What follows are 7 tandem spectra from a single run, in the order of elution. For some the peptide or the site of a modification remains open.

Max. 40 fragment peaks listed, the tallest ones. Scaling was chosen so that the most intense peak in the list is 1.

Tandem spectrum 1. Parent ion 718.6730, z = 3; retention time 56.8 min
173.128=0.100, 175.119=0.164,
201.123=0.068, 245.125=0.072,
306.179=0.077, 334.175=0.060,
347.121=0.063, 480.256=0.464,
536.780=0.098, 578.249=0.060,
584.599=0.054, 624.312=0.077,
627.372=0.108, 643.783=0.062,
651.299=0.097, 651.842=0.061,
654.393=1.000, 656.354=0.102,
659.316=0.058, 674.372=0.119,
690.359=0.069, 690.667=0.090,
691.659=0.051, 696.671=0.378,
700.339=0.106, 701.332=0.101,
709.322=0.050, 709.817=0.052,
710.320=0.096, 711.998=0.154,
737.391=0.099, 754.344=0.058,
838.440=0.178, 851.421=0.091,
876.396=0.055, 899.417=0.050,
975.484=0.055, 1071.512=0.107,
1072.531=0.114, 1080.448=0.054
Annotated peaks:
mz,ion
175.12,y1
624.31,y5
737.39,y6
838.44,y7
536.78,y9++
876.40,y15++
651.30,y17+++
201.12,b2
1080.45,b10
245.13,y2-NH3
173.13,a2
696.67,parent-CH4SO+++
712.00,parent-H2O+++
Possible peptides:
1. SLAEHM[Oxidation]GHSNPHTLAYQSR picked at isotope +2 (85%)
Theoretical neutral mass: 2150.9916 Da
Neutral mass: 2152.997 Da (M+2 peak)

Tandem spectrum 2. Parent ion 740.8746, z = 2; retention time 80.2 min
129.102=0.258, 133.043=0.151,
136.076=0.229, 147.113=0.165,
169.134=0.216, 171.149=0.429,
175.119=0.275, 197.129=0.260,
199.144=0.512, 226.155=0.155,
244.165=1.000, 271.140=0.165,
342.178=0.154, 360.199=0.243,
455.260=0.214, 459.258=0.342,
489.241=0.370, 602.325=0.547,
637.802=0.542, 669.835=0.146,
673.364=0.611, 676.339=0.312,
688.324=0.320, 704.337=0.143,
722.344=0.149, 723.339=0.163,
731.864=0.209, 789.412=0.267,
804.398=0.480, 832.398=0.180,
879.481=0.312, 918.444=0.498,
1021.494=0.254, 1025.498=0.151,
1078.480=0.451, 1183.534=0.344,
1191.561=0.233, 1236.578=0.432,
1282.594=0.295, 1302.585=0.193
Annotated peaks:
mz,ion
175.12,y1
676.34,y8
804.40,y9
1183.53,y12
1282.59,y13
199.14,b2
171.15,a2
731.86,parent-H2O++
136.08,Y immonium
Possible peptides:
1. VVVS[Formyl]TYQSASGAGAR (20%)
2. VVVST[Formyl]YQSASGAGAR (15%)
The doubt is over which residue is modified.
Neutral mass: 1479.735 Da

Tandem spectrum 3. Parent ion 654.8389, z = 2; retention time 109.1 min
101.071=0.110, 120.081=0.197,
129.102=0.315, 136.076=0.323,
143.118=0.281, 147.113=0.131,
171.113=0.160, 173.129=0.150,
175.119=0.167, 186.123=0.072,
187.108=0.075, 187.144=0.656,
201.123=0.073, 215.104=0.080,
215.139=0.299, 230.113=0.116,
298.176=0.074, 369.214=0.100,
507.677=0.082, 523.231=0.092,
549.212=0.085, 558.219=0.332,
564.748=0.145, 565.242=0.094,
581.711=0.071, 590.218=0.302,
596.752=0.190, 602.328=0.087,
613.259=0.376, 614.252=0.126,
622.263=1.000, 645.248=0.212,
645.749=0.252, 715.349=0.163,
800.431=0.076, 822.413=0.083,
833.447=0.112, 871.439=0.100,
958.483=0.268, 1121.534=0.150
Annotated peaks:
mz,ion
175.12,y1
833.45,y8
101.07,a1
120.08,F immonium
Possible peptides:
1. QGAFAGVSIQSSR picked at isotope +1 (45%)
Neutral mass: 1307.663 Da (M+1 peak)

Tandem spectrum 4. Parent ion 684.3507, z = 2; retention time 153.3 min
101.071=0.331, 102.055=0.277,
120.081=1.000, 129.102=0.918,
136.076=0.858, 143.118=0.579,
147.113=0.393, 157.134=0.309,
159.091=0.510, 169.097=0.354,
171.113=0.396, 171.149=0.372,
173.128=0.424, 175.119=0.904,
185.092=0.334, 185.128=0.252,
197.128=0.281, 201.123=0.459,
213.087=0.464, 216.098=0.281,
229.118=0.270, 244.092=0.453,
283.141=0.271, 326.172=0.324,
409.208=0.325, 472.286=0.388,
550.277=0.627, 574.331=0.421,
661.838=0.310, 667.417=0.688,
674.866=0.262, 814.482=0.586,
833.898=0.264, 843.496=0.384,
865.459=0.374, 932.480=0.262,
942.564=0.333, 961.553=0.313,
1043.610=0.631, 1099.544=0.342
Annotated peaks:
mz,ion
175.12,y1
472.29,y4
814.48,y7
961.55,y8
244.09,b2
102.06,a1
216.10,a2
120.08,F immonium
136.08,Y immonium
Possible peptides:
1. ENYFSK[Formyl]VSPIR (45%)
2. ENYFS[Formyl]KVSPIR (40%)
The doubt is over which residue is modified.
Neutral mass: 1366.687 Da

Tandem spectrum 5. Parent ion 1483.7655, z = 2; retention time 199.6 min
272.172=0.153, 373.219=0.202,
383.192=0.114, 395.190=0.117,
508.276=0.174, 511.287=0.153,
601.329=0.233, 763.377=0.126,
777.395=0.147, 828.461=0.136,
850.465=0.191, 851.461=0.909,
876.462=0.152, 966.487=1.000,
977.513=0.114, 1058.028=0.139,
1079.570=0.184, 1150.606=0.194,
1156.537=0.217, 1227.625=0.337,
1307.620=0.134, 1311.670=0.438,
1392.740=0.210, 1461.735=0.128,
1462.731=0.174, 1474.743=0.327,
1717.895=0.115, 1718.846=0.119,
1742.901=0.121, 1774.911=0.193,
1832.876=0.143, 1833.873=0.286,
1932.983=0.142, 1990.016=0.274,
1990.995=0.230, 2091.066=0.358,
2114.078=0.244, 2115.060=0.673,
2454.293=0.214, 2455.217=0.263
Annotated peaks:
mz,ion
851.46,y7
966.49,y8
1079.57,y9
1150.61,y10
1392.74,y12
1717.90,y15
1774.91,y16
1932.98,y18
1990.02,y19
2091.07,y20
777.40,b6
876.46,b7
977.51,b8
1474.74,parent-H2O++
383.19,internal GPLD
Possible peptides:
1. LINYC[Carbamidomethyl]LVTGGTGPLDELAIN[Deamidated]GQKEVYK (90%)
Theoretical neutral mass: 2965.5107 Da
Neutral mass: 2965.516 Da

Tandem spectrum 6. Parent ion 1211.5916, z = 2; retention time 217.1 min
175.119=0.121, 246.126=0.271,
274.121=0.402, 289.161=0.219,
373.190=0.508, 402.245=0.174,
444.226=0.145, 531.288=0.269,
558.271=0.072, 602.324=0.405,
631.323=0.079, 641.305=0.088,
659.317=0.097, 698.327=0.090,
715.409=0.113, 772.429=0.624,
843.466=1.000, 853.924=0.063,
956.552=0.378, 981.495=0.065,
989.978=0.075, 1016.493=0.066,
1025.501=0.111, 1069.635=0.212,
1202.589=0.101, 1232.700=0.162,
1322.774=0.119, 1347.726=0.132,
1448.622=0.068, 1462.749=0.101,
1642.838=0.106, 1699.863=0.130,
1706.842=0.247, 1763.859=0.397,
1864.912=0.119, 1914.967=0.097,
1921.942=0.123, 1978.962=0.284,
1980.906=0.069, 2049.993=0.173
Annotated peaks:
mz,ion
175.12,y1
289.16,y2
402.25,y3
531.29,y4
602.32,y5
715.41,y6
772.43,y7
843.47,y8
956.55,y9
1069.64,y10
1232.70,y11
1347.73,y12
1462.75,y13
1706.84,y15
853.92,y15++
1763.86,y16
1864.91,y17
1921.94,y18
1978.96,y19
989.98,y19++
2049.99,y20
1025.50,y20++
274.12,b2
373.19,b3
444.23,b4
558.27,b6
659.32,b7
1642.84,y15-CH4SO
1699.86,y16-CH4SO
1016.49,y20-H2O++
641.31,b7-H2O
698.33,b8-H2O
1448.62,b14-H2O
246.13,a2
631.32,a7
1202.59,parent-H2O++
Possible peptides:
1. C[Carbamidomethyl]LVAGGTGPM[Oxidation]DDYLIAGLAEINR (95%)
2. C[Carbamidomethyl]LVAGGTGP[Oxidation]MDDYLIAGLAEINR (5%)
The doubt is over which residue is modified.
Theoretical neutral mass: 2421.1668 Da
Neutral mass: 2421.169 Da

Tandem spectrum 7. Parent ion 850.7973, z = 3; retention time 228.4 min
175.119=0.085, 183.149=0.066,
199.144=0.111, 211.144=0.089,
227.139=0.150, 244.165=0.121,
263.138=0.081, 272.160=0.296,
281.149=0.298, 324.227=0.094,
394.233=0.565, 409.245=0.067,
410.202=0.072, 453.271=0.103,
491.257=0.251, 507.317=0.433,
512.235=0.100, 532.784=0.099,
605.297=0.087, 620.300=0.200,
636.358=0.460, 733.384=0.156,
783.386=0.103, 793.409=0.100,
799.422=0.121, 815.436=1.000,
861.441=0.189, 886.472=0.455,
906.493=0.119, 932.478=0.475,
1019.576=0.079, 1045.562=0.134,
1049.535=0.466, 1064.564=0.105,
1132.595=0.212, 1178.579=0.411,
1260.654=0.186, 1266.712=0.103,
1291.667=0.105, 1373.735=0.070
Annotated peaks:
mz,ion
175.12,y1
491.26,y4
620.30,y5
733.38,y6
861.44,y7
932.48,y8
1045.56,y9
1132.60,y10
1260.65,y11
1373.74,y12
272.16,b2
783.39,b7
1064.56,b10
244.17,a2
512.24,internal PEVDA
Possible peptides:
1. [Carbamidomethyl]-LTPEVDAPLALLQSIAQLESTQR (65%)
Neutral mass: 2549.370 Da

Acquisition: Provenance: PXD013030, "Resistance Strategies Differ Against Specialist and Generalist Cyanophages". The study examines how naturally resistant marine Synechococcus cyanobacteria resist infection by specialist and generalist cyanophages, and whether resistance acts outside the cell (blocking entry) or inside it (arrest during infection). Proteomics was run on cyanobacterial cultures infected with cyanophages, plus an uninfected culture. Conditions of this sample: organism: Synechococcus; treatment: uninfected. The enzyme used for digestion was trypsin. Spectra were recorded on Q Exactive using HCD fragmentation.